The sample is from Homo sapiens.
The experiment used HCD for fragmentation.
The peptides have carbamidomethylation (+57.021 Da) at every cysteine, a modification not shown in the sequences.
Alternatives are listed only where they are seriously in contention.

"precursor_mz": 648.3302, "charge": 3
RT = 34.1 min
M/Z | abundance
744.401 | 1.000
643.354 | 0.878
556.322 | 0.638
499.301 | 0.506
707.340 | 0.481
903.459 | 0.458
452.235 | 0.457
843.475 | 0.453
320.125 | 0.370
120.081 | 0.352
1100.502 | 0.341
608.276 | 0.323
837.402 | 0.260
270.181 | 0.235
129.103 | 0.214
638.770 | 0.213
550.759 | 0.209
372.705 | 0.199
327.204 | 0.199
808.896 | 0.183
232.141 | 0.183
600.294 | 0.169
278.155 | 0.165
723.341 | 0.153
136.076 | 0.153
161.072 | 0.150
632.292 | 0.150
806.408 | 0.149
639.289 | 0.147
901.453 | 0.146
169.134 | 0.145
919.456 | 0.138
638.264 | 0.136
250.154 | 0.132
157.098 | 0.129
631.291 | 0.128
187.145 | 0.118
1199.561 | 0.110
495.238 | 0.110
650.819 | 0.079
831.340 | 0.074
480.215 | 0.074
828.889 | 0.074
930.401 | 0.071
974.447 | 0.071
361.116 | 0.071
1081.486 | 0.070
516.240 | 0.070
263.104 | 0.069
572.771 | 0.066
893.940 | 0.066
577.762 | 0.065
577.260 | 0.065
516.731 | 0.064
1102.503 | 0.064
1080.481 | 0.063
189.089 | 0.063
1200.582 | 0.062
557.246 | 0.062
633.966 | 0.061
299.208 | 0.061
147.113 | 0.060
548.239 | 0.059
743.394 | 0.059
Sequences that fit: {"GVLGPSEQM(ox)GQVTSGPAVGR": "90%"}
Bond coverage: 9 of 19; Protein: Coiled-coil domain-containing protein 40 (CCDC40, Q4G0X9); Protein positions: 164-183; Species: Homo sapiens; Measured neutral mass: 1941.969 Da
Interpreted peaks: 744.401 y(8) | 643.354 y(7) | 556.322 y(6) | 499.301 y(5) | 843.475 y(9) | 1100.502 b(11) | 837.402 y(17)++ | 270.181 b(3) | 129.103 a(2) | 372.705 y(8)++ | 327.204 b(4) | 808.896 y(16)++ | 232.141 y(2) | 250.154 y(5)++ | 157.098 b(2) | 828.889 y(17)-NH3++ | 893.940 y(18)++ | 189.089 internal TS | 299.208 a(4)